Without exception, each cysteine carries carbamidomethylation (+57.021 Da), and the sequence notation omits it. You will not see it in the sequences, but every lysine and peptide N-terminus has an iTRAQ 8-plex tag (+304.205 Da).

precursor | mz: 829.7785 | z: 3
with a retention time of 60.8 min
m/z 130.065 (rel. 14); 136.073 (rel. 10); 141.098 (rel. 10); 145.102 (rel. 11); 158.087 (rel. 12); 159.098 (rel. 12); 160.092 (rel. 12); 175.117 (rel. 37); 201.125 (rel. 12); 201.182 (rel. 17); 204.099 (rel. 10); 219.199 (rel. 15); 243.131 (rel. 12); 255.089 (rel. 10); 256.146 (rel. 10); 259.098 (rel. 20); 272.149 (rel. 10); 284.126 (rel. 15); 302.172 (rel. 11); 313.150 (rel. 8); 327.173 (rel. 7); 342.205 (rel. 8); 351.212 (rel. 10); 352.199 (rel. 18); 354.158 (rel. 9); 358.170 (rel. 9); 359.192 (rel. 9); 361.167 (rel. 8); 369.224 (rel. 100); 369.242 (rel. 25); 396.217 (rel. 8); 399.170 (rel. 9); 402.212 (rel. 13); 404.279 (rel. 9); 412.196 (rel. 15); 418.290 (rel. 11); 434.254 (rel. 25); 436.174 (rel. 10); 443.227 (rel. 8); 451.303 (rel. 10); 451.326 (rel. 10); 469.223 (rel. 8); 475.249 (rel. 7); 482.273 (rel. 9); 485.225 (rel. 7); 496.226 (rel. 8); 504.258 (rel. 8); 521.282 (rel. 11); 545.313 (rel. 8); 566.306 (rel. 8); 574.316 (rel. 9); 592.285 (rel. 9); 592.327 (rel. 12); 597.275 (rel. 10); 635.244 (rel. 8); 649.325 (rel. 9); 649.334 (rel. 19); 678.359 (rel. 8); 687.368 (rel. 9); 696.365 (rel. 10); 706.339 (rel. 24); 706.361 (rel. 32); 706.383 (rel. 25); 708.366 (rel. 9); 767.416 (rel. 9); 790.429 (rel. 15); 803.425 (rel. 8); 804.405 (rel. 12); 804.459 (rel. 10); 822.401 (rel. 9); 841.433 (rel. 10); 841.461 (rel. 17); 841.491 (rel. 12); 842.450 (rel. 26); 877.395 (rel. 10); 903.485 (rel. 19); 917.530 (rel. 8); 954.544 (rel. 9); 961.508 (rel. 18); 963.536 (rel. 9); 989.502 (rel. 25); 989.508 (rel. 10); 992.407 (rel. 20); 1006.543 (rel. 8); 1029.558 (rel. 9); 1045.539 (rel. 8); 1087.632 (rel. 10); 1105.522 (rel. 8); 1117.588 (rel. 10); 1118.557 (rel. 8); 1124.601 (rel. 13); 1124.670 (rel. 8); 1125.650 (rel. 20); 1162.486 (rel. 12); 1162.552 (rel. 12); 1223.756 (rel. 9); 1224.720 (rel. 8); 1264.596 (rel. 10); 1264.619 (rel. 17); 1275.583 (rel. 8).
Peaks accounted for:
369.22: y(3)
175.12: y(1)
706.36: b(5)
434.25: b(1)
989.50: b(7)
649.33: b(4)
352.20: y(3)-NH3
961.51: a(7)
841.46: y(7)
1264.62: b(9)
412.20: internal PWQ
592.33: b(3)
521.28: b(2)
351.21: y(3)-H2O
574.32: b(3)-H2O
954.54: y(8)
803.43: b(6)
Matches:
#1 ESAGGPWQFVGLLPLFDPPR, very high, 99%
Elemental formula: C111[13C]7H175N28[15N]O30
Matched intensity: 29%
Bond coverage: 12 of 19
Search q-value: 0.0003
Neutral mass: 2486.314 Da
Stretches of unproven order: Q8-F9, V10-L12, P14-D17

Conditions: organism=Arachis hypogaea. Sample details: run type: fraction series; material: shell; extract: high-pH reversed-phase peptide fraction; itraq channels: mixed treatment conditions. Cleavage enzyme: trypsin. The instrument used was TripleTOF 5600.